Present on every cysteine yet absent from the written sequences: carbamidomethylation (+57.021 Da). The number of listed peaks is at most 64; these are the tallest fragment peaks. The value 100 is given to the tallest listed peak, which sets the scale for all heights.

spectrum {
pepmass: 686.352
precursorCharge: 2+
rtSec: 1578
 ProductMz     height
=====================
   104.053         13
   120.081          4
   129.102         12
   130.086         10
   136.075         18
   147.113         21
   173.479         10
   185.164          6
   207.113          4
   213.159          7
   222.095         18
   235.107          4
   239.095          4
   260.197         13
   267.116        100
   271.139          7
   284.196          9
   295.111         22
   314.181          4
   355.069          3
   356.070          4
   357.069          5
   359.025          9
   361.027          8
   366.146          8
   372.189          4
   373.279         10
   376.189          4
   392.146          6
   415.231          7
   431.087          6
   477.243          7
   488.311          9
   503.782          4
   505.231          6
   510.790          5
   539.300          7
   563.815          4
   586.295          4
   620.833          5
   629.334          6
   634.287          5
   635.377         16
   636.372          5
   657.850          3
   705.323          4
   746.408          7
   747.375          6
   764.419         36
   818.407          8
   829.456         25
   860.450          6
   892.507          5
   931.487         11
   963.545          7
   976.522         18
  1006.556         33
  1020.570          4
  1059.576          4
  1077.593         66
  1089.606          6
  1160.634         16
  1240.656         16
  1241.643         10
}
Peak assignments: {"147.11": "y_1 +K", "260.20": "y_2 +L", "373.28": "y_3 +L", "488.31": "y_4 +D", "635.38": "y_5 +F", "764.42": "y_6 +E", "1006.56": "y_7 +K[GG]", "503.78": "y_7^2", "1077.59": "y_8 +A", "539.30": "y_8^2", "1240.66": "y_9 +Y", "620.83": "y_9^2", "295.11": "b_2 +MY", "366.15": "b_3 +A", "129.10": "y_1-H2O", "130.09": "y_1-NH3", "746.41": "y_6-H2O", "1059.58": "y_8-H2O", "267.12": "a_2", "207.11": "int. YA-CO", "235.11": "int. YA", "314.18": "int. AK[GG]", "372.19": "int. K[GG]E", "376.19": "int. FDL", "392.15": "int. EFD", "477.24": "int. YAK[GG]", "505.23": "int. EFDL", "634.29": "int. K[GG]EFD", "104.05": "imm. M", "120.08": "imm. F", "136.08": "imm. Y"}
First choice: MYAK[GG]EFDLLK
Est. probability: 0.99
Molecular formula: C63H98N14O18S | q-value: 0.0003 | Protein match: Flavin-containing monooxygenase 5 (Fmo5, P97872) | Location: 94-103 | Protein's organism: Mus musculus | Precursor neutral mass: 1370.689 Da | Order not shown by the fragments: none

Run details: The biological source of the sample is Mus musculus. Experimental condition: material: liver tissue; health: hepatocellular carcinoma. Digest: trypsin. Instrument used: Orbitrap Fusion. Fragmentation used: HCD.